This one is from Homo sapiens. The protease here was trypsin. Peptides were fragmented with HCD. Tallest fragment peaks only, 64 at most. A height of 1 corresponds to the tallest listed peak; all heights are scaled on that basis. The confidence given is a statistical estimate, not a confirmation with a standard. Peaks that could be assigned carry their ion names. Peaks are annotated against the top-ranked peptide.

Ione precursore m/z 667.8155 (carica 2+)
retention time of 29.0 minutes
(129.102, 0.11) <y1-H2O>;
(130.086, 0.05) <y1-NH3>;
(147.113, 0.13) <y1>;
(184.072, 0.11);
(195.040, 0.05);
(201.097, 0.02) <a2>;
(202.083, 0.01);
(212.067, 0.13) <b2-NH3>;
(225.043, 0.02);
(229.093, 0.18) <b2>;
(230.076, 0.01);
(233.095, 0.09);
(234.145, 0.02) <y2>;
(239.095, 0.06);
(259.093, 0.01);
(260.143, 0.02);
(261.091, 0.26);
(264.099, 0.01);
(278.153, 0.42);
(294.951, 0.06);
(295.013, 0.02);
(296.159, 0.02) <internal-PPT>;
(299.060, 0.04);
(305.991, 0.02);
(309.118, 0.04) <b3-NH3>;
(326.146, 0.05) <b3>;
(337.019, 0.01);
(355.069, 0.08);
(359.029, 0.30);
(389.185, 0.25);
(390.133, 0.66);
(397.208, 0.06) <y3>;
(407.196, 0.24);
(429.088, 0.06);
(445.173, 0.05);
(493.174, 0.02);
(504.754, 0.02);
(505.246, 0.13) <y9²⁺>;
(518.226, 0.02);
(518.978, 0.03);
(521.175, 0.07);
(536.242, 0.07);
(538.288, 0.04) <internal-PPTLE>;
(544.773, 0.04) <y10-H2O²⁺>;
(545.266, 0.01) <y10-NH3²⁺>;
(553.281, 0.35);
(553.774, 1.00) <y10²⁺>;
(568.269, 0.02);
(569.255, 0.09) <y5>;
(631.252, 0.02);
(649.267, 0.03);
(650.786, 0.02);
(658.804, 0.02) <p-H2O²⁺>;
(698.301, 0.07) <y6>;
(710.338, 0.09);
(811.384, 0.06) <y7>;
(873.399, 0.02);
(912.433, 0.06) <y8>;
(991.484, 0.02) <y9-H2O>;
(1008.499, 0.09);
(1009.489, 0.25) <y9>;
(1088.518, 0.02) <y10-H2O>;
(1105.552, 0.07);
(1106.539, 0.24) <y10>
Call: NNPPTLEGN(deam)YSK
Probability correct: 99%
Lower-ranked matches: none in contention
Modified residues: deamidation on N9 | Calculated monoisotopic mass: 1333.6150 Da | Backbone bonds with an ion: 9 of 11 | Measured neutral mass: 1333.616 Da | Order not shown by the fragments: G8-N9